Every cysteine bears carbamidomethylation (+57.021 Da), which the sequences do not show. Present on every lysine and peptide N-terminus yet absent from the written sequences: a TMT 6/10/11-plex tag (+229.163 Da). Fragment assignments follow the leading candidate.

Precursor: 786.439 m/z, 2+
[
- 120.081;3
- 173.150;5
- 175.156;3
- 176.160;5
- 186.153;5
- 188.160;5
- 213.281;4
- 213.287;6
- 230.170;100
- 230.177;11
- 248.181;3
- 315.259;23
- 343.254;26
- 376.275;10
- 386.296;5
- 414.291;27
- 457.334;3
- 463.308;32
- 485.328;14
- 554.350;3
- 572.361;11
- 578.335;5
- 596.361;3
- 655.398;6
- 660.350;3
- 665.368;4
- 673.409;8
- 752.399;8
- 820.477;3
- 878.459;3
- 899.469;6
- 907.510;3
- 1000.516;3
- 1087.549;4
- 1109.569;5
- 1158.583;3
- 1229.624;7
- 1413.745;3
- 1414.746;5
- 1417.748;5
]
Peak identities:
- F immonium, 120.08
- tag ion, 230.17
- a1+, 315.26
- b1+, 343.25
- y1+, 376.28
- a2+, 386.30
- b2+, 414.29
- a3+, 457.33
- y2+, 463.31
- b3+, 485.33
- b4-H2O+, 554.35
- b4+, 572.36
- y3+, 578.34
- b5-H2O+, 655.40
- y4+, 665.37
- b5+, 673.41
- y5+, 752.40
- b6+, 820.48
- y6+, 899.47
- b7+, 907.51
- y7+, 1000.52
- y8+, 1087.55
- b9+, 1109.57
- y9+, 1158.58
- y10+, 1229.62
Candidate: IAASTFSSDSK (99%)
PTMs: only the fixed ones | Calculated monoisotopic mass: 1570.8608 Da | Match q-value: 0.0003 | Protein match: U3 small nucleolar RNA-associated protein 18 homolog (Utp18, Q5SSI6) | Position in protein: 381-391 | Measured neutral mass: 1570.863 Da | Stretches of unproven order: none

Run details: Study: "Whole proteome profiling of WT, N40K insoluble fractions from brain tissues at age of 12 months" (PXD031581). The sample was taken from Mus musculus. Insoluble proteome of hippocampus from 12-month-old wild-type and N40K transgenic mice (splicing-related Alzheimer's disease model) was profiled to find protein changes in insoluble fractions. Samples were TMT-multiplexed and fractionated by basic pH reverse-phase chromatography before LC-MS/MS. Recorded for this sample: run type: fraction series; material: hippocampus; time: 12 months of age; extract: RIPA-insoluble fraction (8 M urea, 2% SDS); tmt mix: wild type and N40K transgenic; fraction: 15. The proteins were cleaved with trypsin. Peptides were fragmented with HCD and the spectra were recorded on Q Exactive HF.